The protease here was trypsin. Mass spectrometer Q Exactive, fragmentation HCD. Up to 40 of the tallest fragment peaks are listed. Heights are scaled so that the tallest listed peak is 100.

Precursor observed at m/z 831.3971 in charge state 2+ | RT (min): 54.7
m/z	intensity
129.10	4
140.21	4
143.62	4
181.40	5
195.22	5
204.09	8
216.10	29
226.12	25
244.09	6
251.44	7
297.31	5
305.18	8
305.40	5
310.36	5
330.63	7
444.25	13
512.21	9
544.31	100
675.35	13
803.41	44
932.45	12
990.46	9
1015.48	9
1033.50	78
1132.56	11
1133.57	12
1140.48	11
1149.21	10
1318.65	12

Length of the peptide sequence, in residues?
The peptide is 17 residues long.

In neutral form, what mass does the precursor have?
(m/z − 1.00728) × 2 = 1660.780 Da.

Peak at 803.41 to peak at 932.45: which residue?
Gap of 129.04 observed, consistent with residue mass 129.04 for glutamate (E).

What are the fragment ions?
305.18 [y3+], 544.31 [y6+], 675.35 [y7+], 803.41 [y9+], 932.45 [y10+], 1033.50 [y11+], 1132.56 [y12+], 1318.65 [y14+], 216.10 [b2+], 129.10 [y1-H2O+], 1015.48 [y11-H2O+], 512.21 [b5-H2O+], 244.09 [internal QD], 1133.57 [y12+ isotope]

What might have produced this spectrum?
SQQDAVTEGAMPAATGK, very high

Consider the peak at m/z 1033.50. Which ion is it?
mz=1033.50; ion=y11+; description=the last 11 residues (TEGAMPAATGK), charge 1+